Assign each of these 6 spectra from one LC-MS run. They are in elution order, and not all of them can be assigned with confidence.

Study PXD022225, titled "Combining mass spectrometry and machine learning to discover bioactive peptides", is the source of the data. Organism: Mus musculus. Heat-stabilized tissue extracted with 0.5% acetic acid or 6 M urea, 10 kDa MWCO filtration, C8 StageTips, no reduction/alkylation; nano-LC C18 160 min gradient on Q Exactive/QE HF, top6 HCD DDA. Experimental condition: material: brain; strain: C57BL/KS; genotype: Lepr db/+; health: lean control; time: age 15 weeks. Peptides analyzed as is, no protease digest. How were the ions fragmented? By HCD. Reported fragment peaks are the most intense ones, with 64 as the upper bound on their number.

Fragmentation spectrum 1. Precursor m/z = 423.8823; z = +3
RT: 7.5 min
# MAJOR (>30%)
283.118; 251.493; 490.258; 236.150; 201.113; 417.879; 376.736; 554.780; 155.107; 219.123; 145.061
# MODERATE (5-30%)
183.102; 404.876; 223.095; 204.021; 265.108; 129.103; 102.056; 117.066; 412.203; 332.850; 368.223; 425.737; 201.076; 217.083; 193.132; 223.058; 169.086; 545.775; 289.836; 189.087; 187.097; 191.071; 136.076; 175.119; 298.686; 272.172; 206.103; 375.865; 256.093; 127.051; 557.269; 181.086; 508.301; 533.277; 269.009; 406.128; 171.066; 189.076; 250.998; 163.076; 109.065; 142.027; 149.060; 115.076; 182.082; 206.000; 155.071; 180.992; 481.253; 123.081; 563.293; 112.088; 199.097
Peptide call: GSEEDRAPRPR, 85%; something else, 15%
Annotated peaks:
490.258,y8-NH3++
417.879,precursor-H2O+++
376.736,y6++
554.780,y9-NH3++
145.061,b2
404.876,y10+++
102.056,imm. E
117.066,a2
332.850,y8+++
368.223,y6-NH3++
425.737,y7-NH3++
175.119,y1
298.686,y5++
272.172,y2
375.865,y9+++
256.093,b3-H2O
127.051,b2-H2O
508.301,y4-NH3
563.293,y9++
112.088,imm. R-NH3

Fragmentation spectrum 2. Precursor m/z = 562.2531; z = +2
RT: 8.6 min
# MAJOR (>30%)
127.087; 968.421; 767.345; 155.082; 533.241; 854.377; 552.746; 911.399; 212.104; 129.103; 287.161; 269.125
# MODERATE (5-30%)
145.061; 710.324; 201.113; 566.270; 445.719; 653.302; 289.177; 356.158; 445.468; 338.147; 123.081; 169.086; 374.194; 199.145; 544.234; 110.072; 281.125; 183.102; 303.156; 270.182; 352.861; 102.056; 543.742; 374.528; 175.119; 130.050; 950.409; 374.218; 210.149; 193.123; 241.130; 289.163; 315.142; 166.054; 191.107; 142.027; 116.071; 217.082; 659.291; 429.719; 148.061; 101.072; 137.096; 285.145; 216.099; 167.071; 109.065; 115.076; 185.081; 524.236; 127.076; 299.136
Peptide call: QNGGGGQAPSGGH, 30%; something else, 70%
Annotated peaks:
968.421,b12
767.345,b9
854.377,b10
911.399,b11
710.324,y8
653.302,y7
110.072,imm. H
950.409,b12-H2O
101.072,a1
299.136,internal PSGG

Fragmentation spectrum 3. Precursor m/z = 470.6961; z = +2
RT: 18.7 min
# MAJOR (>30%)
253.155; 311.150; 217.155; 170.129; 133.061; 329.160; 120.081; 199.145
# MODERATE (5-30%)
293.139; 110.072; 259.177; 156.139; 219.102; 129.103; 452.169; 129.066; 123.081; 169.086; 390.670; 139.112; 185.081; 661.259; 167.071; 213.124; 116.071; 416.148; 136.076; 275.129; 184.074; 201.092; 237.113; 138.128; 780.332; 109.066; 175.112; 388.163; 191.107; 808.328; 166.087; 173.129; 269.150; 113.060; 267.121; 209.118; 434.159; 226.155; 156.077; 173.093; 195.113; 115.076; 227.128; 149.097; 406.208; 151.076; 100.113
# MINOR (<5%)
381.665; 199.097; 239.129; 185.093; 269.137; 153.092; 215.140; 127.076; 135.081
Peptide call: SYHTDGFN, 50%; something else, 50%
Annotated peaks:
133.061,y1
120.081,imm. F
110.072,imm. H
661.259,b6
136.076,imm. Y
780.332,a7
388.163,b3
808.328,b7

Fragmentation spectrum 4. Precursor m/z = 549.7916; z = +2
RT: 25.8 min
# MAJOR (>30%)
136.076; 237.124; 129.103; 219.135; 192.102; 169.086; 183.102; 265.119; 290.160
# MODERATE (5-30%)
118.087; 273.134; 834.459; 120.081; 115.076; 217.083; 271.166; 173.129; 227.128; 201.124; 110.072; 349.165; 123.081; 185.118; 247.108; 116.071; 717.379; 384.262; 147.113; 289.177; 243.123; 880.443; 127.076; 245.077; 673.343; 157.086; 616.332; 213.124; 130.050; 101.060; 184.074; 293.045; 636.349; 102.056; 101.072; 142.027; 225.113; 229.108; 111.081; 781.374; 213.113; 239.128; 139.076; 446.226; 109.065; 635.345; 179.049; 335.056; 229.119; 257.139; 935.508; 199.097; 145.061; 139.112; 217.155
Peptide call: YTASKTEVTV, 90%
Annotated peaks:
136.076,imm. Y
237.124,a2
219.135,y2
265.119,b2
118.087,y1
834.459,y8
201.124,y2-H2O
247.108,b2-H2O
880.443,b8
102.056,imm. E
781.374,b7
446.226,internal SKTE
935.508,y9

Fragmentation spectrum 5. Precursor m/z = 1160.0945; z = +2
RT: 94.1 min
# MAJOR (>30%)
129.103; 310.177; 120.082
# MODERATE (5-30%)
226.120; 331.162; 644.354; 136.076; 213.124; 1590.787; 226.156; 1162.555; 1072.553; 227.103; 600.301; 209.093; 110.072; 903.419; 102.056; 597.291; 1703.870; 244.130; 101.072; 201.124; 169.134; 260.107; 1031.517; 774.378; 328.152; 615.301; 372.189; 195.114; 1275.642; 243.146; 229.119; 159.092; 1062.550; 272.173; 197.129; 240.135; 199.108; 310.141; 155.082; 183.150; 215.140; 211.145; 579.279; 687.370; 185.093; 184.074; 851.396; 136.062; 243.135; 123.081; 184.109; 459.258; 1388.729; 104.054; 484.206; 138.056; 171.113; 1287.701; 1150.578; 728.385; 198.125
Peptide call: no confident match

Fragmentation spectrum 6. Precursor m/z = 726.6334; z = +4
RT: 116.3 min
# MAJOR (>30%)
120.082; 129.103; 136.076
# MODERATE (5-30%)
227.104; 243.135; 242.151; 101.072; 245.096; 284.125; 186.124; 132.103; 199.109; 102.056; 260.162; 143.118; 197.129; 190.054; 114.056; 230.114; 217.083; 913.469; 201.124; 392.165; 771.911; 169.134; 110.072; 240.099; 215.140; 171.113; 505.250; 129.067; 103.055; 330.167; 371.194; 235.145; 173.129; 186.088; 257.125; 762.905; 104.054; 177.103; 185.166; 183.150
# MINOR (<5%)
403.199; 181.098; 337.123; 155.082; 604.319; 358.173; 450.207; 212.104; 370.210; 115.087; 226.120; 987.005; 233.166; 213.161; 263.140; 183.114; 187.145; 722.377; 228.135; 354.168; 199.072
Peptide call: not identified